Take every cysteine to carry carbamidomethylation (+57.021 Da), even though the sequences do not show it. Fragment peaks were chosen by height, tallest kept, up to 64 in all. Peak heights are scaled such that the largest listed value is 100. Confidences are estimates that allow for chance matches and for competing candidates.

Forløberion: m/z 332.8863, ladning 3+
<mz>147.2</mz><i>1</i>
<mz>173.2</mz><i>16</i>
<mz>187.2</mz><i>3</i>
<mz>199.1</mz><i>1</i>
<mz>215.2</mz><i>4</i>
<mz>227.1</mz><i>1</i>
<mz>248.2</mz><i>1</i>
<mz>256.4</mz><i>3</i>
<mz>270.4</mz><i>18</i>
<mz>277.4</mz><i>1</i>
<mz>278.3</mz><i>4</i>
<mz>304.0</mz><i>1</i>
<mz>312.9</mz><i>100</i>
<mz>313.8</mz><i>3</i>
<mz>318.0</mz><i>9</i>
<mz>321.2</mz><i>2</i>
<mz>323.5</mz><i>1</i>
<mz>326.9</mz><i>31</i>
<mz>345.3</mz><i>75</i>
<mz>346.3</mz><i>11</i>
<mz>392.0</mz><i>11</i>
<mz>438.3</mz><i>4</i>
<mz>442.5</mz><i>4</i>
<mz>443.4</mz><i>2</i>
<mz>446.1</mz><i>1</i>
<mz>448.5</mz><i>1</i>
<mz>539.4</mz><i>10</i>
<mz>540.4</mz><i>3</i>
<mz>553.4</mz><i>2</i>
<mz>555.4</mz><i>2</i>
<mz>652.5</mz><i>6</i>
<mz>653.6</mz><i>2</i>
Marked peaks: y(3) (345.3), y(3)^2+ (173.2), y(5) (555.4), y(5)^2+ (278.3), y(7)^2+ (392.0), b(2) (215.2), b(4) (442.5), b(5) (539.4), b(5)^2+ (270.4), b(6) (652.5), b(6)-H2O^2+ (318.0), a(2) (187.2), b(4) isotope (443.4), b(5) isotope (540.4), b(6) isotope (653.6)
Rank 1: TLKVPLPTK - very strong, 99%
Modifications: none
Formula: C47H85N11O12
Share of listed intensity explained: 50%
Backbone bonds with an ion: 4 of 8
Neutral mass: 995.637 Da
Order taken from the database: T1-L2, K3-V4, P7-K9

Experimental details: The sample originates from Magallana gigas. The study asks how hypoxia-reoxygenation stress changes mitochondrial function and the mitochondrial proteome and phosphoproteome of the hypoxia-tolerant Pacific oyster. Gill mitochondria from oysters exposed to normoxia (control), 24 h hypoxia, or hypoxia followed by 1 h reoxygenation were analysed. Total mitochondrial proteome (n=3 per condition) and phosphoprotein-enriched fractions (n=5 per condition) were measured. Sample details: material: gill mitochondria; extract: phosphoprotein-enriched mitochondrial proteins. The proteins were cleaved with trypsin. Fragments were measured at unit resolution, so match them within 0.5 m/z.